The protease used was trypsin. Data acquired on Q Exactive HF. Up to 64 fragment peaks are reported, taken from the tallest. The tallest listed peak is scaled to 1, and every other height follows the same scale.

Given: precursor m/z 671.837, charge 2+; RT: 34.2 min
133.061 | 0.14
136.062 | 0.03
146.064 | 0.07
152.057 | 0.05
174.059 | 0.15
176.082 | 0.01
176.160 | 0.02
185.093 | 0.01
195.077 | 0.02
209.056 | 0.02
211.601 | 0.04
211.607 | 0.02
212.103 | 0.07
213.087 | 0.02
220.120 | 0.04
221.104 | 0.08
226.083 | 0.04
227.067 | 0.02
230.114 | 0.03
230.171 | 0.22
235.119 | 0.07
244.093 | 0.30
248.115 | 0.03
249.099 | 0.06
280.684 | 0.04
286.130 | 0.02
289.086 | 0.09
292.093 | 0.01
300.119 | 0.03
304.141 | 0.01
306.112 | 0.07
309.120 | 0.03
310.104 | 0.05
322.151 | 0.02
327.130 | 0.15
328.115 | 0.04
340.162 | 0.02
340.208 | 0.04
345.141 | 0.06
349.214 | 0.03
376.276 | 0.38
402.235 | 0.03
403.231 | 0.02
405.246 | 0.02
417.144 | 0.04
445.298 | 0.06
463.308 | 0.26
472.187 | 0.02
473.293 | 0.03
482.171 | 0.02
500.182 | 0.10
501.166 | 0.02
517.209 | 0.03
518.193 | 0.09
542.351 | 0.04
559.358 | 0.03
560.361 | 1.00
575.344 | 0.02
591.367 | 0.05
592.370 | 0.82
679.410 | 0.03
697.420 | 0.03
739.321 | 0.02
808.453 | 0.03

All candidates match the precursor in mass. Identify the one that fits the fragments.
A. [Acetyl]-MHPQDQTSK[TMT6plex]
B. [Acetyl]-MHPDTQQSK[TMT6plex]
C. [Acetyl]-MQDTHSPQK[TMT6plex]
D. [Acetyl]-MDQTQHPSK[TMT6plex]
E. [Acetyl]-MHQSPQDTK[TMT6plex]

Choose D, [Acetyl]-MDQTQHPSK[TMT6plex]. The counts of b and y ions that match are 3 for A, 4 for B, 4 for C, 9 for D and 2 for E.

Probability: 99%
Interpreted peaks: 560.36 is y3, 376.28 is y1, 244.09 is int DQ, 463.31 is y2, 230.17 is whole tag, 174.06 is b1, 327.13 is int DQT-H2O, 500.18 is b4-H2O, 289.09 is b2, 518.19 is b4, 235.12 is int HP, 146.06 is a1, 212.10 is int QT-H2O, 445.30 is y2-H2O, 345.14 is int DQT, 542.35 is y3-H2O, 417.14 is b3, 340.21 is y4-H2O++, 679.41 is y4-H2O, 230.11 is int QT, 697.42 is y4, 808.45 is y5-NH3, 349.21 is y4++, 322.15 is int HPS, 501.17 is b4-NH3, 185.09 is int PS, 304.14 is int HPS-H2O